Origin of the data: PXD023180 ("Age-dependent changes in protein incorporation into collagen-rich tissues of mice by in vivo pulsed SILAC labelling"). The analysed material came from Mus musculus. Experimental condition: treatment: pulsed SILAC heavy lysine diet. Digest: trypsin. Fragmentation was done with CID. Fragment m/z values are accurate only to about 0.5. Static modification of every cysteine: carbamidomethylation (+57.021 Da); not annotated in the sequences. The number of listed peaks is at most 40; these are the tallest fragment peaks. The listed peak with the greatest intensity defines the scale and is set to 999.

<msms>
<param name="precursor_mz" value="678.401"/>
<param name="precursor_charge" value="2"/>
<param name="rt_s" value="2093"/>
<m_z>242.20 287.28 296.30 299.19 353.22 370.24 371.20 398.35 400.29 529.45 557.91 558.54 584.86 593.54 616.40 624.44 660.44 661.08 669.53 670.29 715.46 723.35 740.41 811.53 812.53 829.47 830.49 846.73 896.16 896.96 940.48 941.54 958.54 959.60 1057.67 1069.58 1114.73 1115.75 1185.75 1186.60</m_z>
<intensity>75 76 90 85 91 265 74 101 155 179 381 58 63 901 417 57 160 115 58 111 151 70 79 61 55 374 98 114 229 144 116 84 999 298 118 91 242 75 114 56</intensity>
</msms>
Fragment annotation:
287.28 y2+
400.29 y3+
616.40 y5+
715.46 y6+
829.47 y7+
958.54 y8+
1057.67 y9+
1114.73 y10+
557.91 y10++
1185.75 y11+
593.54 y11++
242.20 b3+
299.19 b4+
398.35 b5+
740.41 b8+
1069.58 b11+
811.53 y7-H2O+
940.48 y8-H2O+
624.44 b7-NH3+
723.35 b8-NH3+
370.24 a5+
529.45 y4+ or y9++
669.53 parent-H2O++
830.49 y7+ 13C
959.60 y8+ 13C
1115.75 y10+ 13C
Best match: GLAGVENVSELK[Label:13C(6)]K[Label:13C(6)] (0.99)
PTMs: a heavy SILAC label on K12 and a heavy SILAC label on K13
Calculated monoisotopic mass: 1354.7859 Da
Cleavages seen: 9 of 12
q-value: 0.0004
Organism: Mus musculus